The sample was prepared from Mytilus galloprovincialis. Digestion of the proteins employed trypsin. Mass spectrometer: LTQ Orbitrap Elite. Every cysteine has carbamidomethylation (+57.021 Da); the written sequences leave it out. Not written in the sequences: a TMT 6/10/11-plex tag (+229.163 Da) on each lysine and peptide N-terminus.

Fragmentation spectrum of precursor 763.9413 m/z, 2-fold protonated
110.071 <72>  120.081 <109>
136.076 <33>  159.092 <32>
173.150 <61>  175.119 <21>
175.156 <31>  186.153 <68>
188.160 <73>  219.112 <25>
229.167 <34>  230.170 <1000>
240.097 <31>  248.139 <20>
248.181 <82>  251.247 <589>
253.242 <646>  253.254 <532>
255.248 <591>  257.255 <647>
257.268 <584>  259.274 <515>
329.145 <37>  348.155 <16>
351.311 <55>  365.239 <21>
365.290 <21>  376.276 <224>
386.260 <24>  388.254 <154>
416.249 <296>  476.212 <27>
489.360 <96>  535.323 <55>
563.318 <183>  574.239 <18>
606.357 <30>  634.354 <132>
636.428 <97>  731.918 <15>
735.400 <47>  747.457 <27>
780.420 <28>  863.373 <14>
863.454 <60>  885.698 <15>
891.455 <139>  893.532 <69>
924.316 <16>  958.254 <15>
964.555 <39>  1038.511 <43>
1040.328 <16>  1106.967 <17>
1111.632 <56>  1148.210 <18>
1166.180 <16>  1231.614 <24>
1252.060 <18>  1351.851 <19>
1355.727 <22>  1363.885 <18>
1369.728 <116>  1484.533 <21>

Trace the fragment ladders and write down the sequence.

The precursor at m/z 763.9413, charge 2+, has a neutral mass of 1525.868 Da.

We read the y series from the C-terminus, starting from water plus a proton (19.018):
y1 376.276: +357.258 = K(+229.16)
y2 489.360: +113.084 = L/I
y3 636.428: +147.068 = F
y5 893.532: +257.104 = possibly A + W, or E + Q (order not shown)
y7 1111.632: +218.100 = possibly A + F (order not shown)
From the final y ion to the whole peptide (MH+): 415.24 = W with the terminal +229.16

The b series is read from the N-terminus and starts from a proton (1.007):
b1 416.249: +415.242 = W with the terminal +229.16
b2 563.318: +147.069 = F
b3 634.354: +71.036 = A
b5 891.455: +257.101 = possibly A + W, or C(+57.02) + P, or E + Q (order not shown)
Remainder from the last b ion to MH+ minus water: 617.41 = a gap that this step does not resolve

From these steps alone: WFA{257.101}FLK. Read L as L or I.

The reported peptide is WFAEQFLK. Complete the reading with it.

EQ accounts for the 257.101 gap (calc. 257.101).
The whole peptide comes to 1525.870 Da, against 1525.868 measured.

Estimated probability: 99%
Peak identities:
  230.170 intact tag
  416.249 b1
  376.276 y1
  563.318 b2
  388.254 a1
  891.455 b5
  634.354 b3
  120.081 imm. F
  636.428 y3
  489.360 y2
  893.532 y5
  1111.632 y7
  535.323 a2
  329.145 int. AEQ
  159.092 imm. W
  606.357 a3
  476.212 int. FAEQ
  747.457 y4-NH3
  348.155 int. FAE